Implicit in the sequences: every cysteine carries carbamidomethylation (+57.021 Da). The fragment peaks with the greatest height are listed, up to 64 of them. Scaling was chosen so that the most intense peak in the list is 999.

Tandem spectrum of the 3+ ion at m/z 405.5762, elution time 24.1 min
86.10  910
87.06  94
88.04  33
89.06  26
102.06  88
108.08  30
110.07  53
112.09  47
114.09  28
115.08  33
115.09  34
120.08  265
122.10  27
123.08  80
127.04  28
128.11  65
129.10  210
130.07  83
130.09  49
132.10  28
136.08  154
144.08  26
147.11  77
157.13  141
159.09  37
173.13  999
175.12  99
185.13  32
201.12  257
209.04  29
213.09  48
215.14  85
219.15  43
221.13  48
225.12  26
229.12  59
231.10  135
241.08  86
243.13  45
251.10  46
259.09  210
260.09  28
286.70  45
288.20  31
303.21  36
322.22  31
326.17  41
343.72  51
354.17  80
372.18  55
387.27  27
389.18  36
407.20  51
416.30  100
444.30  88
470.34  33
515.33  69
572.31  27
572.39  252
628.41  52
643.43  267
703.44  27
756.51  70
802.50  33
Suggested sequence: SLEELAGVLRK
Reliability: 0.99
Other possibilities: none
Modifications: none; Chemical formula: C53H95N15O17; Theoretical neutral mass: 1213.7030 Da; Intensity explained: 67%; Bonds covered: 7 of 10; From protein: Uncharacterized protein (NITMOv2_4807, A0A0K2GJP3); Residues: 194-204; Precursor neutral mass: 1213.707 Da; Residues the ladder does not order: S1-L2, G7-V8
Fragment matches: 86.10 is L/I immonium, 102.06 is E immonium, 112.09 is R-NH3 immonium, 129.10 is y1-H2O, 130.09 is y1-NH3, 147.11 is y1, 157.13 is internal LA-CO, 173.13 is a2, 185.13 is internal LA, 201.12 is b2, 215.14 is internal LE-CO, 225.12 is internal LE-H2O, 231.10 is internal EE-CO, 241.08 is internal EE-H2O, 243.13 is internal LE, 259.09 is internal EE, 286.70 is y5^2+, 303.21 is y2, 322.22 is y6^2+, 354.17 is internal LEE-H2O, 372.18 is internal LEE, 416.30 is y3, 572.39 is y5, 643.43 is y6, 756.51 is y7

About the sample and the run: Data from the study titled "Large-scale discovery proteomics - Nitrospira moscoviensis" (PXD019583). Organism of origin: Nitrospira moscoviensis. Conditions of this sample: strain: M-1; genome: NZ_CP011801.1; material: cells; medium: NOB mineral salts medium with nitrite; setting: membrane bioreactor, steady state; extract: membrane protein fraction (DDM solubilised). For digestion, trypsin was used. Acquisition was done on Q Exactive.